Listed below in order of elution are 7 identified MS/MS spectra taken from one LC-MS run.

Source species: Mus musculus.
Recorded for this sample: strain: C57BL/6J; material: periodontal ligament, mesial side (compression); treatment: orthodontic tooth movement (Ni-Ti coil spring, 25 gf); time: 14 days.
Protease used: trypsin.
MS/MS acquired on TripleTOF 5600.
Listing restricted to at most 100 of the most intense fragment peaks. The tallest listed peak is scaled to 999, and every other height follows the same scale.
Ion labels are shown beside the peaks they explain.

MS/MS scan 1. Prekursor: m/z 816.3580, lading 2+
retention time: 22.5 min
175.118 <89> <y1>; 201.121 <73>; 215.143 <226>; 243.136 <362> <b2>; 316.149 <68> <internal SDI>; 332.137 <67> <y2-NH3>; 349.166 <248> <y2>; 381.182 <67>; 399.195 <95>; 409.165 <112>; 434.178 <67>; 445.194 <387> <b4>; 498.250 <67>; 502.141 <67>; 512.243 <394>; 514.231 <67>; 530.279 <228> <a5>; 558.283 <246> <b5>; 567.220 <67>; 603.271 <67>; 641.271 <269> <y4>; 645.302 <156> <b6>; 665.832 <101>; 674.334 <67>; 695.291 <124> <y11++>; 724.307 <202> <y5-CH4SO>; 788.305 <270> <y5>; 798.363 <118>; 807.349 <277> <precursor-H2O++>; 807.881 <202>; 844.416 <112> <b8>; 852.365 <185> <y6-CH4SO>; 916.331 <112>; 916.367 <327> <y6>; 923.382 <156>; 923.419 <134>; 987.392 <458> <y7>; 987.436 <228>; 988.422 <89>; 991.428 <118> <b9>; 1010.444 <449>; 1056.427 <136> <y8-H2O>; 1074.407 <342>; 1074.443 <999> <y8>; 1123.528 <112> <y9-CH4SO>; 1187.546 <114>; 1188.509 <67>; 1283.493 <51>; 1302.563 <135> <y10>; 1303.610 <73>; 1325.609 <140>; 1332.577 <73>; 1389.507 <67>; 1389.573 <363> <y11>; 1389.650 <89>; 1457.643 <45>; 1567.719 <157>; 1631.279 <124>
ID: LESDISAQM[+15.9949]EYC[+71.0371]R
Match probability: 0.90
Runners-up: none close
Protein's organism: Mus musculus; Precursor neutral mass: 1630.701 Da

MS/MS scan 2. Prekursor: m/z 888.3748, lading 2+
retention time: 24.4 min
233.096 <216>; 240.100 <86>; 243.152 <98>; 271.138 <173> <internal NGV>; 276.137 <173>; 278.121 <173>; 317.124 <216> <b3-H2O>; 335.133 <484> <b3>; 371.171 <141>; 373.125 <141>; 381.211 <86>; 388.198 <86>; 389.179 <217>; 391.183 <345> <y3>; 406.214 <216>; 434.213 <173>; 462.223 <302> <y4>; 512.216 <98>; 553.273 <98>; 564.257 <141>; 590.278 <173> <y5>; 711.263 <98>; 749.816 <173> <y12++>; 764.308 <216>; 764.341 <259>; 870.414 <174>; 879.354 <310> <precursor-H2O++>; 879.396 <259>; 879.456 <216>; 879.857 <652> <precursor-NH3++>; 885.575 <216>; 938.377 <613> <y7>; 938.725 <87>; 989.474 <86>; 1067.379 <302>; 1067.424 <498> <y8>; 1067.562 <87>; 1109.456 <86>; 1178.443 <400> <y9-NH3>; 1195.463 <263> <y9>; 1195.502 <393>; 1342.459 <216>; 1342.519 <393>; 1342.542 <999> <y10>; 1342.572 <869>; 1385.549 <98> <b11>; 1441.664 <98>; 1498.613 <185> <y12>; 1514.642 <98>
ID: YNGVFQEC[+71.0371]C[+71.0371]QAEDK
Match probability: 0.90
Runners-up: none close
Protein's organism: Bos taurus; Precursor neutral mass: 1774.735 Da

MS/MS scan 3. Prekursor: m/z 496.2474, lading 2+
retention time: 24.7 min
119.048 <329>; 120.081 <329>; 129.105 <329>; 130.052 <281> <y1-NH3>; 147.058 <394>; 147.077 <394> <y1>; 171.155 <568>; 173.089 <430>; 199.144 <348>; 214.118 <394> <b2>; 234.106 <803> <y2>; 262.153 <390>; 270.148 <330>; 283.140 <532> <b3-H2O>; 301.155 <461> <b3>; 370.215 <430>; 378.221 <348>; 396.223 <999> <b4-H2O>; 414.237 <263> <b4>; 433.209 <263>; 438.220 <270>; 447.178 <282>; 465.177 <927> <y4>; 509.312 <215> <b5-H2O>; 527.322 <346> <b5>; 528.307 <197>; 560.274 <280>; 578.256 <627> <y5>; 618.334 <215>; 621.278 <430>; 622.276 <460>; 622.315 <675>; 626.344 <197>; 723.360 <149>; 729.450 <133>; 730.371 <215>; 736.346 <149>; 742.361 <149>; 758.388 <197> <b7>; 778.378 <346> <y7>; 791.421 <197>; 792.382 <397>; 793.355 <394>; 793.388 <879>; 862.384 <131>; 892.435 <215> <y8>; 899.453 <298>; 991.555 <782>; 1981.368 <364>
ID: VNSILGC[+71.0371]SQ
Match probability: 0.90
Runners-up: none close
Protein's organism: Mus musculus; Precursor neutral mass: 990.480 Da

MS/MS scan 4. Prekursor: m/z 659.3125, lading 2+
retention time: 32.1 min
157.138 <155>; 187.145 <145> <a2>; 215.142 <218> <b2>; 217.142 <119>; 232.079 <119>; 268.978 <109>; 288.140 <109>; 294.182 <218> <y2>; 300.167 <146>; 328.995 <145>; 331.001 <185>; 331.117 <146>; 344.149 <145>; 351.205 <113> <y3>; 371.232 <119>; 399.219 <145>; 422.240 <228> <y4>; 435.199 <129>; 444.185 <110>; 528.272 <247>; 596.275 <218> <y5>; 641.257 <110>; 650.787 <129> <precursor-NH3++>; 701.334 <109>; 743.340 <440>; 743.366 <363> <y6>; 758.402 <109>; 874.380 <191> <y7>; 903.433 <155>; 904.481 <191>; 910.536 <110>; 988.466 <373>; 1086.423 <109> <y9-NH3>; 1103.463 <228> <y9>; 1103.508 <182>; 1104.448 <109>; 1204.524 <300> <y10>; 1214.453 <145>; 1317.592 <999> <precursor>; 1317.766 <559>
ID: ITDNMFC[+71.0371]AGFK
Match probability: 0.90
Runners-up: none close
Protein's organism: Mus musculus; Precursor neutral mass: 1316.610 Da

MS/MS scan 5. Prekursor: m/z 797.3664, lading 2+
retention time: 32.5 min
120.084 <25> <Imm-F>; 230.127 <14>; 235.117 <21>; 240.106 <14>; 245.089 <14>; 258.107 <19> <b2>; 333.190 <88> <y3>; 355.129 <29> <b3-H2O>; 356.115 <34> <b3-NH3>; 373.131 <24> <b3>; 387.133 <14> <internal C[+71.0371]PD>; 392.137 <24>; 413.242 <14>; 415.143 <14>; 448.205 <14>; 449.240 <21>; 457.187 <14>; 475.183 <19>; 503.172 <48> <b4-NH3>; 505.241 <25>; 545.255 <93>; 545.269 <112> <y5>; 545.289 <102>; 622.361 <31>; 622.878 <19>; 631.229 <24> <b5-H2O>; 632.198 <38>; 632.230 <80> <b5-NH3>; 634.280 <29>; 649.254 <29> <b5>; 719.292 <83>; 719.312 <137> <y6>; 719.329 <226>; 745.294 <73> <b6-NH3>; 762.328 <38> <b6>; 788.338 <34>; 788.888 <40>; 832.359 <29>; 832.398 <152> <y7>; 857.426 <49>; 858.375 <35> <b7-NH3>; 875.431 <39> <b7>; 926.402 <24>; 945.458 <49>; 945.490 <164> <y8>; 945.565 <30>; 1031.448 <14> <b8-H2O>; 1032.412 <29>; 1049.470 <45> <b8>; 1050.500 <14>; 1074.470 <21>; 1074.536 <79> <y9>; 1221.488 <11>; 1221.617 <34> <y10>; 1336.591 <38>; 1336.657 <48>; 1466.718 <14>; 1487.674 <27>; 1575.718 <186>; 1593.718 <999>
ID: QEDFELLC[+71.0371]PDGTR
Match probability: 0.90
Runners-up: none close
Precursor neutral mass: 1592.718 Da

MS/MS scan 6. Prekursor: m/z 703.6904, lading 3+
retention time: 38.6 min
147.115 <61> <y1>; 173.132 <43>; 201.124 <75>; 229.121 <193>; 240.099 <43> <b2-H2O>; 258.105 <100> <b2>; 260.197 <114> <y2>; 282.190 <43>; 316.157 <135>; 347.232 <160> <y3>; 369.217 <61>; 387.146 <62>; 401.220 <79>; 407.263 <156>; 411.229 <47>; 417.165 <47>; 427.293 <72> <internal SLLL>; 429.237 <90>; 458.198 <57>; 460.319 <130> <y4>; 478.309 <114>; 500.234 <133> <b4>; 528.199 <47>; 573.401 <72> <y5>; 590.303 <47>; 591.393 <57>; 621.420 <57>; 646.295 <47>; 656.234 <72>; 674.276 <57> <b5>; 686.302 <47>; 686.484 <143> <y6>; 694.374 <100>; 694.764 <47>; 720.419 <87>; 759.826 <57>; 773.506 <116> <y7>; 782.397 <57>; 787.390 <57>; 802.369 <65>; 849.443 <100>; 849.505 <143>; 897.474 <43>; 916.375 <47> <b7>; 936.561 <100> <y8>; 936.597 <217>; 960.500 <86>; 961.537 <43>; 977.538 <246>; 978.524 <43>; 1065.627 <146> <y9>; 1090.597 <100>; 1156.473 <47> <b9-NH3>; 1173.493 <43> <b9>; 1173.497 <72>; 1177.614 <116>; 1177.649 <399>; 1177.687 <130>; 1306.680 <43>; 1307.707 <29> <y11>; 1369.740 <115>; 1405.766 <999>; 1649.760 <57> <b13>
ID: QEIEC[+71.0371]QNQEYSLLLSIK
Match probability: 0.90
Runners-up: none close
Protein's organism: Homo sapiens; Precursor neutral mass: 2108.049 Da

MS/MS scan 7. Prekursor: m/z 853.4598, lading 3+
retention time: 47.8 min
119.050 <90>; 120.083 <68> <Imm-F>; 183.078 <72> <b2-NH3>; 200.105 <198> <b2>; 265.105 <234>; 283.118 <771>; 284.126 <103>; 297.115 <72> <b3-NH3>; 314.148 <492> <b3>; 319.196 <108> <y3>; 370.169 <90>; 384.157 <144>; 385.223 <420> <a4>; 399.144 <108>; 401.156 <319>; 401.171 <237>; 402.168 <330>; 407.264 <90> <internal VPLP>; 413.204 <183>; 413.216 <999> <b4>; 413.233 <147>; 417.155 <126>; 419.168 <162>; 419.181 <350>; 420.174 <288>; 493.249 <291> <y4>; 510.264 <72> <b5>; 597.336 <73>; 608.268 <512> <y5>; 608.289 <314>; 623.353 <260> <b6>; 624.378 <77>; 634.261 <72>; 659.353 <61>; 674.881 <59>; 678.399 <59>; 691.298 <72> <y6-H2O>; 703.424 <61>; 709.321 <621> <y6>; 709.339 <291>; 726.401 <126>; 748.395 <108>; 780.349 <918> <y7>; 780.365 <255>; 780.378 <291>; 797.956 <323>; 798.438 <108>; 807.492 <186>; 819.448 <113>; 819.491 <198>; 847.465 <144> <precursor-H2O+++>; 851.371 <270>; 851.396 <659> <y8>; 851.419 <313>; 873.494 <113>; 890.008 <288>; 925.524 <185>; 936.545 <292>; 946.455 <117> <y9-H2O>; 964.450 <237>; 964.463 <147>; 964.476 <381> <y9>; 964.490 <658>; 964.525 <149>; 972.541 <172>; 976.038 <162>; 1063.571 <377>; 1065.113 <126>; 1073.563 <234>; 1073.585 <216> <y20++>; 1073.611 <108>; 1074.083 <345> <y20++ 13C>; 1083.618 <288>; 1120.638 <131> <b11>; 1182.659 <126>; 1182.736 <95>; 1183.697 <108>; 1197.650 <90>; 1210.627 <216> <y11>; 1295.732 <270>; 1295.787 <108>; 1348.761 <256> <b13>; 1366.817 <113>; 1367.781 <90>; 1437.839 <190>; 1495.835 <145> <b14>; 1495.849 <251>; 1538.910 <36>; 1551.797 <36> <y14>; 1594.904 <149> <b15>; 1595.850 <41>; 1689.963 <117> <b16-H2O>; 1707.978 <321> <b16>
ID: AQNVPLPVSTLVEFVIAATDC[+71.0371]TAK
Match probability: 0.90
Runners-up: none close
Protein's organism: Mus musculus; Precursor neutral mass: 2557.358 Da